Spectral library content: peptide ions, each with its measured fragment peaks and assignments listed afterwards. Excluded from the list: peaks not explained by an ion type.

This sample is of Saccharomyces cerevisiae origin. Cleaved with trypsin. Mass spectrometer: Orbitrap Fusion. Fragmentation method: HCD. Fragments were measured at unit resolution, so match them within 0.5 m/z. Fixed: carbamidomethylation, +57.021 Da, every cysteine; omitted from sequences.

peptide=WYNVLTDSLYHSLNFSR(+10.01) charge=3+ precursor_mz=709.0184
120.11, 34 imm. F
136.09, 43 imm. Y
159.02, 64 imm. W
185.07, 34 y1
322.11, 100 a2
350.06, 30 b2
383.16, 27 y9^3
464.18, 36 b3
646.34, 46 y5
703.40, 39 precursor-18^3
725.58, 77 y12^2
733.38, 41 y6
734.37, 23 y6+i
781.94, 70 y13^2
831.53, 56 y14^2
870.46, 55 y7
871.39, 25 y7+i
888.67, 87 y15^2
970.10, 46 y16^2
1033.40, 29 y8
How sure: 0.99